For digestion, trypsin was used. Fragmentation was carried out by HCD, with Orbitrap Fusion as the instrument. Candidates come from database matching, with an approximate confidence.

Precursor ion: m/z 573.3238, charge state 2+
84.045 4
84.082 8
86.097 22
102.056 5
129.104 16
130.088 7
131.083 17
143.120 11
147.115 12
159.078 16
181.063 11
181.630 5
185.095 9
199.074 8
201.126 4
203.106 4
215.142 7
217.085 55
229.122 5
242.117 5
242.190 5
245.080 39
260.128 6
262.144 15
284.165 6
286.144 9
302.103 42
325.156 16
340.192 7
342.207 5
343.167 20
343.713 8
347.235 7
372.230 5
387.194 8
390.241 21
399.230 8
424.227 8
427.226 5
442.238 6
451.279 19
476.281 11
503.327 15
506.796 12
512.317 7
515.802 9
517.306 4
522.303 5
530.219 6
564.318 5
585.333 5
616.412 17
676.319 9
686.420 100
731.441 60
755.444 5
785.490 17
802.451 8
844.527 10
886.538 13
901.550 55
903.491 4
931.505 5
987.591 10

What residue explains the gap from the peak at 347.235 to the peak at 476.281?
The gap comes to 129.046. The residue that fits is glutamate (E), residue mass 129.043.

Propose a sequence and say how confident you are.
SATTVPIESLK, 99%

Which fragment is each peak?
- imm E-H2O, 84.045
- imm K-NH3, 84.082
- imm L/I, 86.097
- imm E, 102.056
- y1-H2O, 129.104
- y1-NH3, 130.088
- a2, 131.083
- y1, 147.115
- b2, 159.078
- b3-H2O, 242.117
- y2-H2O, 242.190
- b3, 260.128
- internal PIE, 340.192
- b4-H2O, 343.167
- y6 2+, 343.713
- y3, 347.235
- internal TTVP, 399.230
- internal PIES, 427.226
- b5-H2O, 442.238
- y4, 476.281
- y6, 686.420
- y7, 785.490
- y8, 886.538
- y9, 987.591
Probably co-isolated: DEGIDLLKDK (2+), giving b2 245.080, y2 262.144, b3 302.103, y3 390.241, y4 503.327, b5 530.219, y5 616.412, y6 731.441, y7 844.527, y8 901.550